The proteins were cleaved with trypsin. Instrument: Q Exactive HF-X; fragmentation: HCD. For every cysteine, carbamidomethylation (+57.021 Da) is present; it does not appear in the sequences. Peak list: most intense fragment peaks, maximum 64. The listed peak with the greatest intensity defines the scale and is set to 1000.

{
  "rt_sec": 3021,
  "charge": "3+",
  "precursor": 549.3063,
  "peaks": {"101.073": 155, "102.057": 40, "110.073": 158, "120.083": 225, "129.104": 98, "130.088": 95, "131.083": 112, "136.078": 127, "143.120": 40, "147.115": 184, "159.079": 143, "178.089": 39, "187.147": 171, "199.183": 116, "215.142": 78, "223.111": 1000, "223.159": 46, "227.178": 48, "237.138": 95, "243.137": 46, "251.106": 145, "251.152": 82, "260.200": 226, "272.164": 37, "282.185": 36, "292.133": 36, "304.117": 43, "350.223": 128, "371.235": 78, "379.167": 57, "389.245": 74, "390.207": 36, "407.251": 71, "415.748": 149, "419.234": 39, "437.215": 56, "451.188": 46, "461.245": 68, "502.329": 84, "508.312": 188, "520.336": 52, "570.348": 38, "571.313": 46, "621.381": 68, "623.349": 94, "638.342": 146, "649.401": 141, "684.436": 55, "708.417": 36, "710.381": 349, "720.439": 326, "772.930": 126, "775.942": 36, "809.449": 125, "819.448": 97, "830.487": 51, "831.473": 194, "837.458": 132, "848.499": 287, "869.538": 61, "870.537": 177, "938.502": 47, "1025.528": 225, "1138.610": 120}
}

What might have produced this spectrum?
TGLVHISEVSDTFIK (confidence 99%)

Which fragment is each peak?
imm E 102.057, imm H 110.073, imm F 120.083, y1-H2O+ 129.104, y1-NH3+ 130.088, a2+ 131.083, y1+ 147.115, b2+ 159.079, y2+ 260.200, b3+ 272.164, int. SDT 304.117, int. LVH 350.223, b4+ 371.235, b8++ 419.234, int. SDTF 451.188, b6+ 621.381, y5+ 623.349, y11++ 638.342, b7+ 708.417, y6+ 710.381, y14++ 772.930, y7+ 809.449, b8-H2O+ 819.448, b8+ 837.458, y8+ 938.502, y9+ 1025.528, y10+ 1138.610
Probably mixed in: SYQAFLEIK/2 at m/z 549.80, with b2+ 251.106, b3+ 379.167, y3+ 389.245, y4+ 502.329, y5+ 649.401, y6+ 720.439, y7+ 848.499